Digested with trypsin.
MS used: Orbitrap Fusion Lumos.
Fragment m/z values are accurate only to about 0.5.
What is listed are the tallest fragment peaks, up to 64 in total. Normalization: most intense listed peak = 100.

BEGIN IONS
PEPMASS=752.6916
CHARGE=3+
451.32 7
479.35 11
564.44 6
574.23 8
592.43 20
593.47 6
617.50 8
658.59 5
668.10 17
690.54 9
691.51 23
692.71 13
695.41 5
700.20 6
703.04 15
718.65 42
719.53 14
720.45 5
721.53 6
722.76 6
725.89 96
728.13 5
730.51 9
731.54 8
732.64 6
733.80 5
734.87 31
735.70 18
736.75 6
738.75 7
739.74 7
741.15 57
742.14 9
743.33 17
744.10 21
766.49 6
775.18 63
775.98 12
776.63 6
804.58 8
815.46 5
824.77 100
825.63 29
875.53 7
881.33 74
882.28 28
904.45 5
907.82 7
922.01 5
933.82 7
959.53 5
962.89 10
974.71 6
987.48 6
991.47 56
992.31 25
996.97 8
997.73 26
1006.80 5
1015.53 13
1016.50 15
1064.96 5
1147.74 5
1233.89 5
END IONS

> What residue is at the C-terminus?
Arginine, i.e. R.

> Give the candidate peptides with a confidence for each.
{"QFGYIVLTTSSGIM[Oxidation]DHDEAR": 0.99}

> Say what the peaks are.
y13+++ or b4-NH3 at 479.35; y10++ at 574.23; y11++ at 617.50; y12++ at 668.10; y13++ at 718.65; y14++ at 775.18; b7-NH3 at 804.58; y15++ at 824.77; y16++ at 881.33; b8-H2O at 904.45; y17++ at 962.89; b18-H2O++ at 996.97

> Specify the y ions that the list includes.
y10, y11, y12, y13, y14, y15, y16 and y17.

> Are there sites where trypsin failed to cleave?
No missed sites.

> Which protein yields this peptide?
40S ribosomal protein S15a (SELMODRAFT_228163, D8RPG1), residues 98 to 117.

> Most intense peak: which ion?
m/z 824.77 = y15++; the last 15 residues (VLTTSSGIMDHDEAR), charge 2+.